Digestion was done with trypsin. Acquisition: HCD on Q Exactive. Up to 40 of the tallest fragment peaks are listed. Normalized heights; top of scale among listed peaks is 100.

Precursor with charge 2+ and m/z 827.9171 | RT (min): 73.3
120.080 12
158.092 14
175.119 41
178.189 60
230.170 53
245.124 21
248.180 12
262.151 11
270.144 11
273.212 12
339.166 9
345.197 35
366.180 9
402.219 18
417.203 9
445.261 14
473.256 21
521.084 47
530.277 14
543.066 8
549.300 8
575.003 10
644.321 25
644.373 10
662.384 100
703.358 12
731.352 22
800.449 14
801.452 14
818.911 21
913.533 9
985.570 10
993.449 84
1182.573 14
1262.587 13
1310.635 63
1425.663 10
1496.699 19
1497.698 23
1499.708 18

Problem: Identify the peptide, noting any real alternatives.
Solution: [TMT6plex]-DGAGNSFDLSSLSR
Probability: 0.99
Other possibilities: none

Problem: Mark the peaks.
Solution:
662.384 → y6
993.449 → b8
1310.635 → y13
230.170 → whole tag
175.119 → y1
345.197 → b1
644.321 → b5
731.352 → b6
473.256 → b3
818.911 → p-18(2+)
245.124 → y2-17
402.219 → b2
445.261 → a3
158.092 → y1-17
1182.573 → y11
530.277 → b4
1262.587 → b11-18
120.080 → immonium F
703.358 → a6
262.151 → y2
644.373 → y6-18
549.300 → y5

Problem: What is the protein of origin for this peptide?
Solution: Cation-independent mannose-6-phosphate receptor (IGF2R, P11717), residues 1373 to 1386.

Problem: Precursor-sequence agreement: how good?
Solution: Using the theoretical m/z of 827.9153, one obtains an error of +2.1 ppm.